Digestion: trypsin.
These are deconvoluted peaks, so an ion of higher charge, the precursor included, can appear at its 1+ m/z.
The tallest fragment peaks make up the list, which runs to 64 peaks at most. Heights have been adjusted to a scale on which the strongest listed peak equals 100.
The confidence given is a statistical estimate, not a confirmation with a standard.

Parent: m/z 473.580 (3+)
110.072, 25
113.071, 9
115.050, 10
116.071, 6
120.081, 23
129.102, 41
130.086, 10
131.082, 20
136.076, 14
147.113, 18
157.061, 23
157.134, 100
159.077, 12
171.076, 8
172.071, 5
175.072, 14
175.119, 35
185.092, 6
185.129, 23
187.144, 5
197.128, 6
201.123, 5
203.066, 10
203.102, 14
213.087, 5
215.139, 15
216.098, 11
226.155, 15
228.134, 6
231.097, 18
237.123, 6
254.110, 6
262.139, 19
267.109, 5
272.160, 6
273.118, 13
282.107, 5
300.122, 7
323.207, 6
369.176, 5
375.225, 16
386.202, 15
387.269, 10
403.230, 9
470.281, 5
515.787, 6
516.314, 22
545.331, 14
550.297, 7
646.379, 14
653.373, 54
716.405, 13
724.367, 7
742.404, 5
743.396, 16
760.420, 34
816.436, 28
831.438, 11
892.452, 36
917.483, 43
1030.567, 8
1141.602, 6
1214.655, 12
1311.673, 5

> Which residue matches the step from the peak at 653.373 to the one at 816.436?
Measured gap 163.063 versus residue mass 163.063: a match to tyrosine (Y).

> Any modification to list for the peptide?
No, none.

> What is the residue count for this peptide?
Length: 12 residues.

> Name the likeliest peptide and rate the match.
ASTEITYHEIVR
Confidence: confident
Not ruled out: none found

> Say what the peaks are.
mz,ion
110.072,immonium H
131.082,a2+
136.076,immonium Y
159.077,b2+
175.119,y1+
387.269,y3+
515.787,y8++
516.314,y4+
653.373,y5+
816.436,y6+
917.483,y7+
1030.567,y8+
1141.602,y9-H2O+

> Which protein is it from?
RUN and TBC1 domain-containing protein 3 (LOC118262268, A0A2H1VYA1, Spodoptera frugiperda), residues 177 to 188; number of other genes with the same peptide: 1.

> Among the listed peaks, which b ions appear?
b2.